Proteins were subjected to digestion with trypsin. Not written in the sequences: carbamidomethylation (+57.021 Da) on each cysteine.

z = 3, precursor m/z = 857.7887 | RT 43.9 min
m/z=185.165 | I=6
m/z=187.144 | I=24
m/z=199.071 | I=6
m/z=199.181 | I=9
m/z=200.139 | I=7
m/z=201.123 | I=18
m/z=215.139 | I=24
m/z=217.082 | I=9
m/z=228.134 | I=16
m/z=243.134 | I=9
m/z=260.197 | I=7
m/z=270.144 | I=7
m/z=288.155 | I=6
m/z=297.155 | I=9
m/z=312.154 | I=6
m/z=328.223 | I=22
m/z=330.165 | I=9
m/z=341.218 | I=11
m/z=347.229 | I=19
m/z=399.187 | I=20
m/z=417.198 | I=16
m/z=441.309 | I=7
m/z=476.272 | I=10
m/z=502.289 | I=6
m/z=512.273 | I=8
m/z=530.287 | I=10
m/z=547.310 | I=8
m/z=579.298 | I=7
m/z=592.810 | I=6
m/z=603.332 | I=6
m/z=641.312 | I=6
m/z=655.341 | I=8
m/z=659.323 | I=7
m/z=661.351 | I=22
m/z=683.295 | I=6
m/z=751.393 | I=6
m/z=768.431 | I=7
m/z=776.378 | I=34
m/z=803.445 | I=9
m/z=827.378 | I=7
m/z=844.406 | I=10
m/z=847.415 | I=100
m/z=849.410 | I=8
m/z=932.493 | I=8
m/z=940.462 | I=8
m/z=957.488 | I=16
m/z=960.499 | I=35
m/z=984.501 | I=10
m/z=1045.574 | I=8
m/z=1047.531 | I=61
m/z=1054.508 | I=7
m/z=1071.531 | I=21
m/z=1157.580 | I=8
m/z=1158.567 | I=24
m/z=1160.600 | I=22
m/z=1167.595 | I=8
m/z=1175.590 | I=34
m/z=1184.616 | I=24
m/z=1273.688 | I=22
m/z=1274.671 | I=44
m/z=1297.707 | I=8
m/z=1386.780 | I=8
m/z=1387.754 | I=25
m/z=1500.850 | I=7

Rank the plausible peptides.
SLSEIEANINILVQSIADNAESIK
Match confidence: confident, 99%

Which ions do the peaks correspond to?
260.197 y2; 347.229 y3; 476.272 y4; 547.310 y5; 661.351 y6; 776.378 y7; 847.415 y8; 960.499 y9; 1047.531 y10; 1175.590 y11; 1387.754 y13; 201.123 b2; 288.155 b3; 417.198 b4; 530.287 b5; 659.323 b6; 844.406 b8; 957.488 b9; 1071.531 b10; 1184.616 b11; 1297.707 b12; 1157.580 y11-H2O; 1158.567 y11-NH3; 579.298 y11-H2O++; 270.144 b3-H2O; 399.187 b4-H2O; 512.273 b5-H2O; 641.312 b6-H2O; 827.378 b8-NH3; 940.462 b9-NH3; 1054.508 b10-NH3; 1167.595 b11-NH3; 502.289 a5; 199.071 int. SE-H2O; 200.139 int. NI-CO; 215.139 int. EI-CO; 217.082 int. SE; 228.134 int. NI; 243.134 int. EI; 312.154 int. LSE-H2O; 330.165 int. LSE; 341.218 int. INI